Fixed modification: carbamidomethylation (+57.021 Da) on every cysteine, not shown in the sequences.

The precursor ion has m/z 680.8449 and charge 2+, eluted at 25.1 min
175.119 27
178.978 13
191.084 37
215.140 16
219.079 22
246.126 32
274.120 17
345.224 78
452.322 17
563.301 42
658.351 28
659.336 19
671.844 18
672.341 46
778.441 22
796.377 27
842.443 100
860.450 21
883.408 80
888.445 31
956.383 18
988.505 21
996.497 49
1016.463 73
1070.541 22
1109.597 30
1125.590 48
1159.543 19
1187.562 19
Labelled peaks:
175.119 → y1 +R
345.224 → y3 +GL
658.351 → y6 +PTD
274.120 → b2 +CI
1016.463 → b8
1070.541 → y9-NH3
246.126 → a2
671.844 → p-H2O^2
Likeliest peptide: CICLRPTDGLR (highly likely, 90%)
Molecular formula: C55H97N19O17S2; Theoretical neutral mass: 1359.6751 Da; Explained intensity: 30%; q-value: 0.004

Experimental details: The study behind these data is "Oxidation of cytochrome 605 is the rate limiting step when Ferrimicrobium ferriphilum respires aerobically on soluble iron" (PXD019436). Sampled organism(s): Ferrimicrobium acidiphilum DSM 19497. Conditions of this sample: strain: DSM 19497; material: cells. The peptides result from digestion with trypsin. The fragmentation method was HCD, and the measurements were made on Orbitrap Fusion.